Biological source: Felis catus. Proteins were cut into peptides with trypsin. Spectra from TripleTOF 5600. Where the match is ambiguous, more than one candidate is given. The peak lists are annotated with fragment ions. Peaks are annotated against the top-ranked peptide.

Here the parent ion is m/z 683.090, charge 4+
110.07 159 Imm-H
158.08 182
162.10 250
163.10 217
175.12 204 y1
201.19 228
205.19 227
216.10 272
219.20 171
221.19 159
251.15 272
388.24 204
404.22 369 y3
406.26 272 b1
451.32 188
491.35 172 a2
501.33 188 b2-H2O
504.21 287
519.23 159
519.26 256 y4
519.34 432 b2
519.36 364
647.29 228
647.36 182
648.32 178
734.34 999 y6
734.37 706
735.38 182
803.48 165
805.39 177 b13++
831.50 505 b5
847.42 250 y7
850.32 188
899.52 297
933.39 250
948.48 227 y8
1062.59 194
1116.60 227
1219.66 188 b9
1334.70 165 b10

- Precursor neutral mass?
  2728.331 Da, calculated as (m/z − 1.00728) × 4.

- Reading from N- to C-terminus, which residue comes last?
  Residue: arginine (R).

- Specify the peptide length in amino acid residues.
  A total of 23 residues.

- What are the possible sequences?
  1. [iTRAQ8plex]-TLPSQPPGHDMSGATTISQDTQR | 99%